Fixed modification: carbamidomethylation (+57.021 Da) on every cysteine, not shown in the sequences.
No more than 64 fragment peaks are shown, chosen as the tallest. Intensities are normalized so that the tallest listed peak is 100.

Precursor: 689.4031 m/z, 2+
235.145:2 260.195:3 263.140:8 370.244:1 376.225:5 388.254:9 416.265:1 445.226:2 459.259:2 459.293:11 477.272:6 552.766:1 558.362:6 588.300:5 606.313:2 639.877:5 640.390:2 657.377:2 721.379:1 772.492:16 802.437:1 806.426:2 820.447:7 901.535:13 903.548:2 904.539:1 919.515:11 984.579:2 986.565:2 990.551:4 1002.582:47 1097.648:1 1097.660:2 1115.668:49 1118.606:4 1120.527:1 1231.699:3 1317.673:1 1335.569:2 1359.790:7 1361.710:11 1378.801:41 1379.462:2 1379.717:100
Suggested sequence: VYITEK(+86.04)VAQIK 90%
Molecular formula: C64H108N14O19
Mass error: +0.1 ppm
Matched intensity: 55%
Backbone bonds with an ion: 9 of 10
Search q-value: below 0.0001
Source protein: Scinderin (Scin, Q60604)
Residues: 359-369
Precursor neutral mass: 1376.792 Da
Stretches of unproven order: V1-Y2
Assigned peaks: 260.195 = y2, 388.254 = y3, 459.293 = y4, 558.362 = y5, 772.492 = y6, 901.535 = y7, 1002.582 = y8, 1115.668 = y9, 263.140 = b2, 376.225 = b3, 477.272 = b4, 606.313 = b5, 820.447 = b6, 919.515 = b7, 990.551 = b8, 1118.606 = b9, 1231.699 = b10, 370.244 = y3-H2O, 984.579 = y8-H2O, 1097.660 = y9-H2O, 459.259 = b4-H2O, 588.300 = b5-H2O, 802.437 = b6-H2O, 235.145 = a2, 445.226 = int. TEK(+86.04)

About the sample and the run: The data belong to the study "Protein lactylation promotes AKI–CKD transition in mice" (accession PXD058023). Material from Mus musculus was analysed. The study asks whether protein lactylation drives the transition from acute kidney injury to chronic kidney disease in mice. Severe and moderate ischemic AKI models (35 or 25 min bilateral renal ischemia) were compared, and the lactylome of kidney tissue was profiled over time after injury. The sample: material: kidney. Digested with trypsin. MS instrument: timsTOF Pro. Processing: isotope clusters collapsed and converted to charge 1; other peaks left as measured.